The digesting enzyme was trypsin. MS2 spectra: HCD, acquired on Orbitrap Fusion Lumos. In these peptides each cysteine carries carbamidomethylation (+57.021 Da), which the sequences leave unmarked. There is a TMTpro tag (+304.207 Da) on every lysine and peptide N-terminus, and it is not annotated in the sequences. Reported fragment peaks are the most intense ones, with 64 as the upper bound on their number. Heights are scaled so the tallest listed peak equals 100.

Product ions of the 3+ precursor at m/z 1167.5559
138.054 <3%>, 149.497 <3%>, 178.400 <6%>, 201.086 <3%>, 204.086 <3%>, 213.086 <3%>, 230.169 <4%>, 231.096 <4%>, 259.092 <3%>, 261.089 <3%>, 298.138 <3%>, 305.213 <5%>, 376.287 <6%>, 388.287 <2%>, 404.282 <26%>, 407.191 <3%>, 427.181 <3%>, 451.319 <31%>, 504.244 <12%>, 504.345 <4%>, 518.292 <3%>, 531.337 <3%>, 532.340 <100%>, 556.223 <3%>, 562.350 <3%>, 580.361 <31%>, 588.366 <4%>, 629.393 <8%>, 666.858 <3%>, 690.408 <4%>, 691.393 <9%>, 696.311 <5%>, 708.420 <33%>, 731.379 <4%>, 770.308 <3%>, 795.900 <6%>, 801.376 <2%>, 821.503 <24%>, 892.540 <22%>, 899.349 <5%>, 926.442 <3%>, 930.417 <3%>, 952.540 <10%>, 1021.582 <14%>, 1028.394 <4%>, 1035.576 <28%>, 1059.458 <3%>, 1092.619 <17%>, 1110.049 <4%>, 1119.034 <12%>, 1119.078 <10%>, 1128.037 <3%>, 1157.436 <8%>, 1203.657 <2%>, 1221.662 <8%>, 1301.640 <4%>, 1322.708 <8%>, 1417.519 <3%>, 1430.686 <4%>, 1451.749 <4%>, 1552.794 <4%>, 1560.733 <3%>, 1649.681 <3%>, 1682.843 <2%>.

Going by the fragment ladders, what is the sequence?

Precursor: m/z 1167.5559; charge: 3+; neutral mass: 3499.646 Da.

We read the y series from the C-terminus, starting from water plus a proton (19.018):
y1 451.319: +432.301 = K(+304.21)
y2 580.361: +129.042 = E
y3 708.420: +128.059 = Q
y4 821.503: +113.083 = L/I
y5 892.540: +71.037 = A
y6 1021.582: +129.042 = E
y7 1092.619: +71.037 = A
y8 1221.662: +129.043 = E
y9 1322.708: +101.046 = T
y10 1451.749: +129.041 = E
y11 1552.794: +101.045 = T
Between the last y ion and the whole peptide (MH+): 1947.86 = unidentified residues

Here is the b series, read from the N-terminus and starting from a proton (1.007):
b1 404.282: +403.275 = V with the terminal +304.21
b2 532.340: +128.058 = Q
b3 629.393: +97.053 = P
b 952.540: +323.147 = a gap that may be H + W (this step gives no order)
b 1301.640: +349.100 = unidentified residues
b 1430.686: +129.046 = E

Across the two ladders, b 1430.686 to the complement of y 1552.794: 518.18 = unidentified residues

Combined: VQP<gap 323.147><gap 349.100>E<gap 518.18>TETEAEALQEK. These steps give only the mass of each gap. Mass does not tell L from I, so L stands for either.

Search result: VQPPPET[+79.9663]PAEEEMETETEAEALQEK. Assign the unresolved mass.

323.147 Da is PPE, whose residues add up to 323.148.
349.100 Da is T[+79.9663]PA, whose residues add up to 349.104.
518.18 Da is EEME, whose residues add up to 518.168.
The whole peptide comes to 3499.645 Da, against 3499.646 measured.

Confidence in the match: 99%
Peak labels: 201.086 (int AE), 213.086 (int ET-H2O), 231.096 (int ET), 259.092 (int EE), 261.089 (int EM), 298.138 (int PAE), 305.213 (cleaved tag), 376.287 (a1+), 404.282 (b1+), 427.181 (int PAEE), 451.319 (y1+), 504.345 (a2+), 532.340 (b2+), 556.223 (int PAEEE), 562.350 (y2-H2O+), 580.361 (y2+), 629.393 (b3+), 690.408 (y3-H2O+), 691.393 (y3-NH3+), 708.420 (y3+), 821.503 (y4+), 892.540 (y5+), 952.540 (b6+), 1021.582 (y6+), 1035.576 (b7-H3PO4+), 1092.619 (y7+), 1203.657 (b9-H3PO4+), 1221.662 (y8+), 1301.640 (b9+), 1322.708 (y9+), 1430.686 (b10+), 1451.749 (y10+), 1552.794 (y11+)